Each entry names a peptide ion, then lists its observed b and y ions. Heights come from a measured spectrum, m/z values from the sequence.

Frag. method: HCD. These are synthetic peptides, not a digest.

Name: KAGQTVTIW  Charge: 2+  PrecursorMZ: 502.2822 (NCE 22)
<pre>
* 799.47 -> 999 (b8)
* 205.10 -> 699 (y1)
* 686.38 -> 220 (b7)
* 318.18 -> 100 (y2)
* 585.34 -> 100 (b6)
* 343.70 -> 40 (b7(2+))
* 419.23 -> 20 (y3)
* 385.22 -> 10 (b4)
* 400.24 -> 10 (b8(2+))
* 486.27 -> 10 (b5)
</pre>

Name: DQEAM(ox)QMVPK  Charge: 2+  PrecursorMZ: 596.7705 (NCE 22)
<pre>
* 244.17 -> 999 (y2)
* 949.38 -> 589 (b8)
* 244.09 -> 300 (b2)
* 820.41 -> 230 (y7)
* 373.14 -> 130 (b3)
* 343.23 -> 120 (y3)
* 749.37 -> 100 (y6)
* 850.31 -> 100 (b7)
* 444.17 -> 50 (b4)
* 602.33 -> 50 (y5)
* 147.11 -> 30 (y1)
* 474.27 -> 30 (y4)
* 539.26 -> 30 (y9(2+))
* 591.21 -> 30 (b5)
* 475.23 -> 20 (y8(2+))
* 719.27 -> 20 (b6)
* 1046.43 -> 20 (b9)
</pre>

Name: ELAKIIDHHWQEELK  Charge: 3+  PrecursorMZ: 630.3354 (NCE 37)
<pre>
* 147.11 -> 999 (y1)
* 260.20 -> 999 (y2)
* 832.42 -> 979 (y6)
* 243.13 -> 519 (b2)
* 969.48 -> 470 (y7)
* 485.24 -> 460 (y7(2+))
* 553.77 -> 450 (y8(2+))
* 724.37 -> 430 (y11(2+))
* 646.34 -> 360 (y5)
* 518.28 -> 260 (y4)
* 667.83 -> 250 (y10(2+))
* 823.94 -> 220 (y13(2+))
* 920.52 -> 200 (b8)
* 1106.54 -> 200 (y8)
* 555.35 -> 190 (b5)
* 750.88 -> 150 (b12(2+))
* 389.24 -> 130 (y3)
* 783.46 -> 130 (b7)
* 1221.56 -> 120 (y9)
* 314.17 -> 110 (b3)
* 611.29 -> 110 (y9(2+))
* 442.27 -> 100 (b4)
* 622.33 -> 100 (b10(2+))
* 686.36 -> 100 (b11(2+))
* 788.42 -> 100 (y12(2+))
* 1334.65 -> 70 (y10)
* 668.43 -> 50 (b6)
* 1057.58 -> 30 (b9)
* 529.29 -> 20 (b9(2+))
</pre>

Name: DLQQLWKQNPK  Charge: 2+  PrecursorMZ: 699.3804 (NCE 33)
<pre>
* 244.17 -> 999 (y2)
* 800.44 -> 816 (y6)
* 357.18 -> 563 (b3)
* 614.36 -> 563 (y5)
* 229.12 -> 549 (b2)
* 913.53 -> 464 (y7)
* 485.24 -> 408 (b4)
* 486.27 -> 366 (y4)
* 147.11 -> 352 (y1)
* 358.21 -> 338 (y3)
* 1041.58 -> 310 (y8)
* 598.32 -> 253 (b5)
* 585.32 -> 197 (y9(2+))
* 641.87 -> 155 (y10(2+))
* 784.40 -> 127 (b6)
* 1154.60 -> 113 (b9)
* 521.30 -> 98 (y8(2+))
* 1040.55 -> 70 (b8)
* 1169.64 -> 70 (y9)
* 400.72 -> 28 (y6(2+))
* 457.27 -> 28 (y7(2+))
* 577.80 -> 14 (b9(2+))
* 912.49 -> 14 (b7)
</pre>

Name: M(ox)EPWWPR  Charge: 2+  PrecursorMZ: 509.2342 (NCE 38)
<pre>
* 741.38 -> 999 (y5)
* 272.17 -> 320 (y2)
* 458.25 -> 320 (y3)
* 644.33 -> 320 (y4)
* 175.12 -> 120 (y1)
* 371.20 -> 110 (y5(2+))
* 277.09 -> 80 (b2)
* 870.43 -> 40 (y6)
* 374.14 -> 20 (b3)
</pre>

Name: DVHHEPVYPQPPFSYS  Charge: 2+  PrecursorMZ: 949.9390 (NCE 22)
<pre>
* 697.32 -> 999 (y6)
* 1202.56 -> 599 (b10)
* 977.45 -> 430 (b8)
* 922.43 -> 380 (y8)
* 618.26 -> 200 (b5)
* 814.38 -> 170 (b7)
* 897.42 -> 150 (b15(2+))
* 772.37 -> 130 (b13(2+))
* 1085.49 -> 130 (y9)
* 815.89 -> 120 (b14(2+))
* 650.31 -> 70 (b11(2+))
* 600.27 -> 60 (y5)
* 601.78 -> 60 (b10(2+))
* 489.22 -> 30 (b4)
* 698.84 -> 30 (b12(2+))
* 269.11 -> 20 (y2)
* 352.16 -> 20 (b3)
* 825.38 -> 20 (y7)
* 842.89 -> 20 (y14(2+))
* 1281.61 -> 20 (y11)
* 1299.61 -> 20 (b11)
* 356.15 -> 10 (y3)
* 1074.50 -> 10 (b9)
</pre>

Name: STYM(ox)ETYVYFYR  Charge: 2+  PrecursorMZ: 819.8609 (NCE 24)
<pre>
* 648.31 -> 999 (y4)
* 1140.54 -> 909 (y8)
* 725.82 -> 759 (y10(2+))
* 1011.49 -> 719 (y7)
* 910.45 -> 579 (y6)
* 747.38 -> 569 (y5)
* 1287.57 -> 559 (y9)
* 175.12 -> 440 (y1)
* 485.25 -> 400 (y3)
* 338.18 -> 320 (y2)
* 499.19 -> 240 (b4)
* 628.23 -> 190 (b5)
* 1450.63 -> 170 (y10)
* 189.09 -> 150 (b2)
* 644.29 -> 150 (y9(2+))
* 991.41 -> 130 (b8)
* 352.15 -> 120 (b3)
* 729.28 -> 90 (b6)
* 776.34 -> 90 (y11(2+))
* 1301.54 -> 60 (b10)
* 892.34 -> 50 (b7)
</pre>

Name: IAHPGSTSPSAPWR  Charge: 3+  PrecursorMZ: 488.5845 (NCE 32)
<pre>
* 458.25 -> 999 (y3)
* 616.32 -> 969 (y5)
* 713.37 -> 819 (y6)
* 357.19 -> 809 (y6(2+))
* 322.19 -> 649 (b3)
* 529.29 -> 460 (y4)
* 229.63 -> 240 (y3(2+))
* 751.37 -> 240 (b8)
* 175.12 -> 170 (y1)
* 664.34 -> 120 (b7)
* 361.20 -> 100 (y2)
* 563.29 -> 90 (b6)
* 476.26 -> 60 (b5)
* 800.40 -> 40 (y7)
* 185.13 -> 30 (b2)
* 265.15 -> 30 (y4(2+))
* 935.46 -> 30 (b10)
* 210.12 -> 20 (b4(2+))
* 376.19 -> 20 (b8(2+))
* 400.71 -> 20 (y7(2+))
* 332.67 -> 10 (b7(2+))
* 468.23 -> 10 (b10(2+))
* 571.78 -> 10 (y11(2+))
* 1006.50 -> 10 (b11)
</pre>

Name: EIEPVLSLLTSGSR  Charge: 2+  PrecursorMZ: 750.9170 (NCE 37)
<pre>
* 1129.66 -> 999 (y11)
* 820.45 -> 939 (y8)
* 933.54 -> 819 (y9)
* 620.34 -> 500 (y6)
* 507.25 -> 410 (y5)
* 243.13 -> 350 (b2)
* 733.42 -> 330 (y7)
* 1032.60 -> 180 (y10)
* 406.20 -> 170 (y4)
* 1258.70 -> 150 (y12)
* 175.12 -> 100 (y1)
* 319.17 -> 80 (y3)
* 372.18 -> 50 (b3)
* 262.15 -> 30 (y2)
* 565.33 -> 30 (y11(2+))
* 568.30 -> 20 (b5)
* 469.23 -> 10 (b4)
</pre>